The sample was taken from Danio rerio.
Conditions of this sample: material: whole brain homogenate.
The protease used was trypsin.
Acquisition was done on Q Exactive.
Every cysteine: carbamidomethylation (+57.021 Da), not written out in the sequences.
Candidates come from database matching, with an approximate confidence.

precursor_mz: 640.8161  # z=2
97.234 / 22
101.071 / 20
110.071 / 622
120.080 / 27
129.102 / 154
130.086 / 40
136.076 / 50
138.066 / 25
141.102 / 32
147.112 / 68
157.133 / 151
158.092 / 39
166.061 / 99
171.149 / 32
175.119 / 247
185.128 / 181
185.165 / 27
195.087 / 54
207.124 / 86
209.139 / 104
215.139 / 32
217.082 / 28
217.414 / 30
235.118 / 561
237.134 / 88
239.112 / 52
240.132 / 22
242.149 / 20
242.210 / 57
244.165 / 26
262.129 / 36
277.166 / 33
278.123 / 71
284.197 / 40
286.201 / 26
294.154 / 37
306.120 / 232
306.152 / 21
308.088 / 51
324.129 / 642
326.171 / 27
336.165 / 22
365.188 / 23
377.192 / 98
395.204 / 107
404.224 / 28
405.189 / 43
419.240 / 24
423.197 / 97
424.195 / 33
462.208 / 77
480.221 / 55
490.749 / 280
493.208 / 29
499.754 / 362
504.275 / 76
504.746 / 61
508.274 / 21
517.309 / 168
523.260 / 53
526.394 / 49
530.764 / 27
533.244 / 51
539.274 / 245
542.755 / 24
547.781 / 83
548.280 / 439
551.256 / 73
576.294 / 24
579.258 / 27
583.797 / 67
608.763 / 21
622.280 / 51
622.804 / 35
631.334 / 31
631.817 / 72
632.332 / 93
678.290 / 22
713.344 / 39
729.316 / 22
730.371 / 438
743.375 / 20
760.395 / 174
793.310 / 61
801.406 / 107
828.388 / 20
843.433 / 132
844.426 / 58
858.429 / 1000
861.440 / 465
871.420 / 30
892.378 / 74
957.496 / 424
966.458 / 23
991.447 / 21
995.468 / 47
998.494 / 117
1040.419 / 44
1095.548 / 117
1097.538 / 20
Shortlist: {"EGHVGAPEVTER": "high, 99%"}
PTMs: none; Formula: C53H85N17O20; Calculated monoisotopic mass: 1279.6157 Da; Matched intensity: 45%; Backbone bonds with an ion: 8 of 11; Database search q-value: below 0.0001; From protein: Spectrin beta chain (sptbn2, A0AB32TRJ9); Protein's organism: Danio rerio; Order not shown by the fragments: P7-E8, V9-E11
Labelled peaks:
mz,ion
110.071,Imm-H
158.092,y1-NH3
175.119,y1
195.087,internal GH
209.139,internal HV-CO
237.134,internal HV
294.154,internal GHV
306.120,b3-H2O
324.129,b3
326.171,internal PEV
395.204,a4
405.189,b4-H2O
423.197,b4
462.208,b5-H2O
480.221,b5
504.275,y4
523.260,a6
533.244,b6-H2O
547.781,y10²⁺
551.256,b6
576.294,y11²⁺
713.344,y6-NH3
730.371,y6
801.406,y7
858.429,y8
957.496,y9
Probably mixed in: IAPHTQDLQTR [z=2] - b2 185.128, y3 404.224, b4 419.240, y4 517.309, y5 632.332, y6 760.395, y7 861.440, y8 998.494, y9 1095.548